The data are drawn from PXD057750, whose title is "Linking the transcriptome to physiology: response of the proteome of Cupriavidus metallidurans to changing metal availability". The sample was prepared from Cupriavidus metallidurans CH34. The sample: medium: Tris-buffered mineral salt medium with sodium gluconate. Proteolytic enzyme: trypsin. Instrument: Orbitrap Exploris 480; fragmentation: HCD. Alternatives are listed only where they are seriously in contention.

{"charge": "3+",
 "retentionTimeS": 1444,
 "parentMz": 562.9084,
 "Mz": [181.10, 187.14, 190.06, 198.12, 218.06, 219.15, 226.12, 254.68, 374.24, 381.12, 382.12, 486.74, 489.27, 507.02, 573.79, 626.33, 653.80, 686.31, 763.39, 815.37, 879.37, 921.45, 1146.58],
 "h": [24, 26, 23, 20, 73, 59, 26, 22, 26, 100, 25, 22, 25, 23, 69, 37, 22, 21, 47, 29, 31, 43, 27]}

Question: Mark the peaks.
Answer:
m/z 374.24: y4
m/z 489.27: y5
m/z 626.33: y6
m/z 763.39: y7
m/z 921.45: y9
m/z 1146.58: y11
m/z 573.79: y11++
m/z 653.80: y12++
m/z 218.06: b2
m/z 381.12: b3
m/z 190.06: a2
m/z 198.12: internal PQ-CO
m/z 226.12: internal PQ

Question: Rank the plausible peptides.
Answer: C[Carbamidomethyl]GYC[Carbamidomethyl]PQSAHHDAGVK - 0.99